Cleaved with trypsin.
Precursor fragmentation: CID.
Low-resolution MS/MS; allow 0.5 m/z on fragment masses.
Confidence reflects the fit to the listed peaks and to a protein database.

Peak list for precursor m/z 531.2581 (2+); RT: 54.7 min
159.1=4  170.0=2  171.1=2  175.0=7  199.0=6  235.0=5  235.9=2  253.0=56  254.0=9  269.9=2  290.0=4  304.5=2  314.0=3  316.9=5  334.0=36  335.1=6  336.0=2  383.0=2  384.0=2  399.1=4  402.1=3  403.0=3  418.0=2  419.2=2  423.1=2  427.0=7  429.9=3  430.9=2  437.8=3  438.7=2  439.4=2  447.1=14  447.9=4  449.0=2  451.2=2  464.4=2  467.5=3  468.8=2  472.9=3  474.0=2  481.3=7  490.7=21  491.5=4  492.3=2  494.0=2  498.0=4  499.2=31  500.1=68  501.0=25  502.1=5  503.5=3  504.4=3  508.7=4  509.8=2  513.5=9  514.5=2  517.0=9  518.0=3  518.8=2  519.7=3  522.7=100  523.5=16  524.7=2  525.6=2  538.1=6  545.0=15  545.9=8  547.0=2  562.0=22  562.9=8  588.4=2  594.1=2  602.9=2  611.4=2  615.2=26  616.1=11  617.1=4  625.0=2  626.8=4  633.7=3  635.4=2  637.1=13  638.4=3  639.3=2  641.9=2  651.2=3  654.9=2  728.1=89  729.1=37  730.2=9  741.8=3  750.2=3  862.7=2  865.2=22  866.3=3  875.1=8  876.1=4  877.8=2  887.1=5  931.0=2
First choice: WM(ox)LDPLDR
Confidence: 0.99
Molecular formula: C47H72N12O14S | Theoretical neutral mass: 1060.5012 Da | Precursor error: +0.5 ppm | Share of listed intensity explained: 40% | Bond coverage: 6 of 7 | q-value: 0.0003 | Residues the ladder does not order: W1-M2
Fragment ions: 175.0 = y1 | 290.0 = y2 | 334.0 = b2 | 403.0 = y3 | 447.1 = b3 | 447.9 = b3 M+1 | 500.1 = y4 | 501.0 = y4 M+1 | 562.0 = b4 | 562.9 = b4 M+1 | 615.2 = y5 | 616.1 = y5 M+1 | 728.1 = y6 | 729.1 = y6 M+1